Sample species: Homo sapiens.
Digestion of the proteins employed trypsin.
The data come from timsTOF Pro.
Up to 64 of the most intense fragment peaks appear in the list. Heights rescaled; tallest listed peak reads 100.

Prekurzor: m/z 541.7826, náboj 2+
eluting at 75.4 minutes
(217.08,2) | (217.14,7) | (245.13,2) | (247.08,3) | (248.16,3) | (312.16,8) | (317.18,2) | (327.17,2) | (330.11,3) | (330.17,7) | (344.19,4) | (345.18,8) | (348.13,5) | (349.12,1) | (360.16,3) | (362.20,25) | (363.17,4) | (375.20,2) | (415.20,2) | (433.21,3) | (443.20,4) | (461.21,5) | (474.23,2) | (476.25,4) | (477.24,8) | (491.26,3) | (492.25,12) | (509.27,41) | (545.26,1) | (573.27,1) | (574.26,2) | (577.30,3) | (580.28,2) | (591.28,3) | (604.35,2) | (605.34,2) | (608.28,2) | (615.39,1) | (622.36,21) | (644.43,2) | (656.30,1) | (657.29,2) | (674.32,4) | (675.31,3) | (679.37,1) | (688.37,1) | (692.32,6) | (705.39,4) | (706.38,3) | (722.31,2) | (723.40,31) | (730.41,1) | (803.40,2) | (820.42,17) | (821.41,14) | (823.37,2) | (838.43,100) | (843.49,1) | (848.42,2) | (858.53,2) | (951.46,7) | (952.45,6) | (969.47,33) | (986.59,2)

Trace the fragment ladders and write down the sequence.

Since the precursor at m/z 541.7826 has charge 2+, its neutral mass is 1081.551 Da.

y series, read from the C-terminus, beginning at water plus a proton (19.018):
y2 248.16: +229.14 = a gap that could be K + T
y3 362.20: +114.04 = N
y4 509.27: +147.07 = F
y5 622.36: +113.09 = L/I
y6 723.40: +101.04 = T
y7 838.43: +115.03 = D
y8 969.47: +131.04 = M
How far from the last y ion to MH+? 113.09 = L/I

Starting from a proton (1.007), the b series reads from the N-terminus:
b2 245.13: +244.12 = a gap that could be F + P, or L/I + M
b3 360.16: +115.03 = D
b4 461.21: +101.05 = T

Partial sequence: LMDTLFN<229.14>. Mass does not tell L from I, so L stands for either.

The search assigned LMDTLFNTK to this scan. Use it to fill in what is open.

229.14 = TK (calculated 229.143)
Calculated mass 1081.548 Da; observed 1081.551 Da.

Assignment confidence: secure
Annotated peaks: a2 = 217.14; b2 = 245.13; internal MD = 247.08; y2 = 248.16; internal DTL-H2O = 312.16; internal MDT-H2O = 330.11; internal DTL = 330.17; y3-H2O = 344.19; y3-NH3 = 345.18; internal MDT = 348.13; b3 = 360.16; y3 = 362.20; internal FNT = 363.17; internal LFN = 375.20; a4 = 433.21; b4-H2O = 443.20; b4 = 461.21; internal TLFN = 476.25; y4-H2O = 491.26; y4-NH3 = 492.25; y4 = 509.27; y5-H2O = 604.35; y5-NH3 = 605.34; y5 = 622.36; y6-H2O = 705.39; y6-NH3 = 706.38; y6 = 723.40; y7-H2O = 820.42; y7-NH3 = 821.41; y7 = 838.43; y8-H2O = 951.46; y8-NH3 = 952.45; y8 = 969.47